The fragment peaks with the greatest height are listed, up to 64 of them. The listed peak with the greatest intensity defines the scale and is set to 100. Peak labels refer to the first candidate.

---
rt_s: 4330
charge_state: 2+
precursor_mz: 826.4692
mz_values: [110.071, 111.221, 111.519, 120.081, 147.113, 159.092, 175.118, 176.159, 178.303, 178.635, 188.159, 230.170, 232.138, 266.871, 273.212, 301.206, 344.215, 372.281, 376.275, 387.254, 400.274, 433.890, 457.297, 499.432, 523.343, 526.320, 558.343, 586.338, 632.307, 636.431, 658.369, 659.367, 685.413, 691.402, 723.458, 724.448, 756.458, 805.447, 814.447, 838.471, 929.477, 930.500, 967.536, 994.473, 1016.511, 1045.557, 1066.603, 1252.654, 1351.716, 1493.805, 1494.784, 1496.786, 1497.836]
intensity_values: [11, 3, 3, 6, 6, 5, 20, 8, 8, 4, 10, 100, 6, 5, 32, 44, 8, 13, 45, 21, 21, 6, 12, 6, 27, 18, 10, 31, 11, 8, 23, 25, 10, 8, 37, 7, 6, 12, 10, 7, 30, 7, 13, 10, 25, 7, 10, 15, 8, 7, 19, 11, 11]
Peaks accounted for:
- 376.275: y1
- 523.343: y2
- 636.431: y3
- 723.458: y4
- 838.471: y5
- 967.536: y6
- 1066.603: y7
- 1252.654: y9
- 1351.716: y10
- 301.206: b1
- 400.274: b2
- 457.297: b3
- 586.338: b4
- 685.413: b5
- 814.447: b6
- 929.477: b7
- 1016.511: b8
- 273.212: a1
- 372.281: a2
- 558.343: a4
- 120.081: immonium F
- 230.170: cleaved tag
Proposed sequence: (tmt)-AVGEVEDSIFK(tmt) [0.99]
Theoretical neutral mass: 1650.9234 Da
Backbone bonds with an ion: 10 of 10
Termini: one end was not made by the enzyme

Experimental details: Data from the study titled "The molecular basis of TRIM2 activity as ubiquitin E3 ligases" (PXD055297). The study's record names Homo sapiens and Mus musculus. Experimental condition: method: TMT isobaric labelling, high pH reversed-phase fractionation, nanoLC-MS/MS DDA; fraction: fraction 10. Proteolytic enzyme: trypsin. Peptides were fragmented with HCD.